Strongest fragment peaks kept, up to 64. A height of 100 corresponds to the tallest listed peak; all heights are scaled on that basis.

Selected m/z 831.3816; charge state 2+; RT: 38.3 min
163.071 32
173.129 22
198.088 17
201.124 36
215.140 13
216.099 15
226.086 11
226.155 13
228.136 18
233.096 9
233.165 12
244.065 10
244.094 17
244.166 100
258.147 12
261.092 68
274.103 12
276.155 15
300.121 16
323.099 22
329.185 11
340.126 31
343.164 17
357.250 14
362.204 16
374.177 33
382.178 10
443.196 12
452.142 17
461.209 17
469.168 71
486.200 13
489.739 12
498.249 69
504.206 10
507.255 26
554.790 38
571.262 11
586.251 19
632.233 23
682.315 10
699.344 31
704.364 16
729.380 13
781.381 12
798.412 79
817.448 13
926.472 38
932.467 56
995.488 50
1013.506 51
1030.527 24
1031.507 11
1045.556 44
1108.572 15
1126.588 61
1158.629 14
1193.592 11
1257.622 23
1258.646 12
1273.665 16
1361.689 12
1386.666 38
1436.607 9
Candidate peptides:
1. (-17.03)-QNNEYYESFFIPK (confidence 99%)
Modified residues: cyclisation to pyroglutamate on the N-terminus
Error: +4.6 ppm
Share of listed intensity explained: 28%
Order not shown by the fragments: Q1-N2, Y6-F10, P12-K13
Peaks accounted for: 198.088 (a2), 226.086 (b2), 226.155 (y2-H2O), 244.166 (y2), 323.099 (b3-NH3), 340.126 (b3), 357.250 (y3), 382.178 (int(SFF)), 452.142 (b4-NH3), 469.168 (b4), 507.255 (y8-NH3^2+), 632.233 (b5), 1013.506 (y8-NH3), 1030.527 (y8), 1193.592 (y9)
Likely co-fragmented peptide: KNNNDLVQSIMELSG, charge 2, m/z 831.42; its peaks: 163.071 (y2), 276.155 (y3), 699.344 (b6), 798.412 (b7), 926.472 (b8), 1126.588 (b10), 1257.622 (b11), 1386.666 (b12)

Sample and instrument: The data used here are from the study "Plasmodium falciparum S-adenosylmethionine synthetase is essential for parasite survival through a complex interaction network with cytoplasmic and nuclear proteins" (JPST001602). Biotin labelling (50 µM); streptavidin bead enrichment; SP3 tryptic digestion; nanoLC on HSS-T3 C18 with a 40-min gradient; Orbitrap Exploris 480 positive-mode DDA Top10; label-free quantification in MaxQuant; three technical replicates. Conditions of this sample: organism: Plasmodium falciparum; strain: NF54; extract: streptavidin pull-down of biotinylated proteins; method: nanoLC-MS/MS Orbitrap Exploris 480 DDA positive mode. Protein digestion was performed with trypsin. Fragmentation: HCD.